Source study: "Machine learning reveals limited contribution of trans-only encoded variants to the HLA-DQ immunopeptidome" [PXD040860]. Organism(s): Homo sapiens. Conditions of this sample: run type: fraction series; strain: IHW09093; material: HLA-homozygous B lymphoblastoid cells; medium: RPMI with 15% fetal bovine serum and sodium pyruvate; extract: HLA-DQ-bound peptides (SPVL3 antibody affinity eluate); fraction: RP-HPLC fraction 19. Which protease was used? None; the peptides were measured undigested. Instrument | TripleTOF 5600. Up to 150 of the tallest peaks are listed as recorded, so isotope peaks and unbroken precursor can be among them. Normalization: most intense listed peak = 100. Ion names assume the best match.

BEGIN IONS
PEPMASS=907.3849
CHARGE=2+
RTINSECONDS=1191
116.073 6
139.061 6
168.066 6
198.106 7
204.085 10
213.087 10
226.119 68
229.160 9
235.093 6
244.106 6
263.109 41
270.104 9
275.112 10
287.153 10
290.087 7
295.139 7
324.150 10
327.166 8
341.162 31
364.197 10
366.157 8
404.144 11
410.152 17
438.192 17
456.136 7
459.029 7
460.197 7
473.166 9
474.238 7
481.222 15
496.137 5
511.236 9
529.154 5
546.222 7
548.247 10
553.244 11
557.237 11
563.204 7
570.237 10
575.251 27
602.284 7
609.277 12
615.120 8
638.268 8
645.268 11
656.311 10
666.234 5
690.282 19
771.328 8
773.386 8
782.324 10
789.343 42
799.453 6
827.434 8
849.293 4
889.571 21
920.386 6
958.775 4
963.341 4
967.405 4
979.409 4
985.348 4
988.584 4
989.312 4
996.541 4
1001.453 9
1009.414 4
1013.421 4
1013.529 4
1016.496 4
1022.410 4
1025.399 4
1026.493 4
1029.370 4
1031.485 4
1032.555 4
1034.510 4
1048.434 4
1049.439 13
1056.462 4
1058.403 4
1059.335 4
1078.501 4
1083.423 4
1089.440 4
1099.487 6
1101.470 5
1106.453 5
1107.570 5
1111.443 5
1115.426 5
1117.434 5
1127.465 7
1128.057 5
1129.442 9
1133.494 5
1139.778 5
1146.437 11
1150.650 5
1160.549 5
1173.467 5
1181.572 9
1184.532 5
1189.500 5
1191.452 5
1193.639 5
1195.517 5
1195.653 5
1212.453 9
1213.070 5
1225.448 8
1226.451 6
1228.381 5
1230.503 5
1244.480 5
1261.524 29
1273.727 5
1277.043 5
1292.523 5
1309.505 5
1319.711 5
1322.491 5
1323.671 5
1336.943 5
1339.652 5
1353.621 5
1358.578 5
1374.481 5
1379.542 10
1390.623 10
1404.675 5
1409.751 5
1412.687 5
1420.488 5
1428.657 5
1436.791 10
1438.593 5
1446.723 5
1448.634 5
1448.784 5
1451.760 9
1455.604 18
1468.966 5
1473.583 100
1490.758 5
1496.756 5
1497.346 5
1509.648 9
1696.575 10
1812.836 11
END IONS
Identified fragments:
  116.073 y1 +P
  553.244 y5
  1025.399 y9
  213.087 b2 +DP
  270.104 b3 +G
  575.251 b6 +ASF
  690.282 b7 +D
  789.343 b8 +V
  1146.437 b11 +NDQ
  1261.524 b12 +D
  1358.578 b13 +P
  1473.583 b14 +D
  226.119 y2-H2O
  324.150 y3-NH3
  438.192 y4-H2O
  1106.453 y10-H2O
  410.152 b5-H2O
  557.237 b6-H2O
  771.328 b8-H2O
  1129.442 b11-NH3
  1244.480 b12-NH3
  1455.604 b14-H2O
  473.166 internal-NDQD
First choice: DPGASFDVNDQDPDPQP (near certain)
PTMs: none
Mass error: +6.3 ppm
Matched intensity: 34%
Bond coverage: 10 of 16
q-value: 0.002
Source protein: Furin (FURIN, P09958)
Location: 168-184
Taxon: Homo sapiens